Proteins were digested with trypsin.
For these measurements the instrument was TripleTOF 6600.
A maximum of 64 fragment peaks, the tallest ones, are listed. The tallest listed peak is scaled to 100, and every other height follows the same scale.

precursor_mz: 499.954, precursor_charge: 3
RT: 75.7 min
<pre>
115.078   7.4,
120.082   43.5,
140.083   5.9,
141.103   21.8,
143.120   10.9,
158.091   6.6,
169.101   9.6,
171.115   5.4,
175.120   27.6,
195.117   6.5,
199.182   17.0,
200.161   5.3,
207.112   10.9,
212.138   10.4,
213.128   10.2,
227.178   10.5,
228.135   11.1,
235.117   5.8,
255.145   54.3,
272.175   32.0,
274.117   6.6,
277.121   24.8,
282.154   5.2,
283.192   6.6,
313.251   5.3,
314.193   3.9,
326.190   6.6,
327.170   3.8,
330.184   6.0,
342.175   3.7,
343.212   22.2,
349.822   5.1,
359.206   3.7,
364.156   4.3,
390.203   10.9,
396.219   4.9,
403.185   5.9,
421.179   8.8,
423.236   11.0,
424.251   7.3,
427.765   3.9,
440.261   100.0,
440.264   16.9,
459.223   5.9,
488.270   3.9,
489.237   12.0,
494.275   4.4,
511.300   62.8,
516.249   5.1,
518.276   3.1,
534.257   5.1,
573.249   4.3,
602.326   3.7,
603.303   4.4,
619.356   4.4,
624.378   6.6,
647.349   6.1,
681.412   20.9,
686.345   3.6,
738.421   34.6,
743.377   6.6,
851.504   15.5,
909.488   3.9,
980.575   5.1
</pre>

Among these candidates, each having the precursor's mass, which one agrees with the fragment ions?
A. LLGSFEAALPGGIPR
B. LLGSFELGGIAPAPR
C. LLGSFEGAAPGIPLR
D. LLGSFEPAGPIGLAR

Option B: LLGSFELGGIAPAPR.

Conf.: secure
Peak labels:
440.261 → y(4)
511.300 → y(5)
255.145 → y(2)-NH3
120.082 → immonium F
738.421 → y(8)
272.175 → y(2)
175.120 → y(1)
277.121 → internal FE
343.212 → y(3)
681.412 → y(7)
199.182 → a(2)
851.504 → y(9)
228.135 → internal LGG
423.236 → y(4)-NH3
143.120 → internal LG-CO
390.203 → internal FEL
227.178 → b(2)
158.091 → y(1)-NH3
624.378 → y(6)
647.349 → b(6)
171.115 → internal LG
494.275 → parent-NH3^3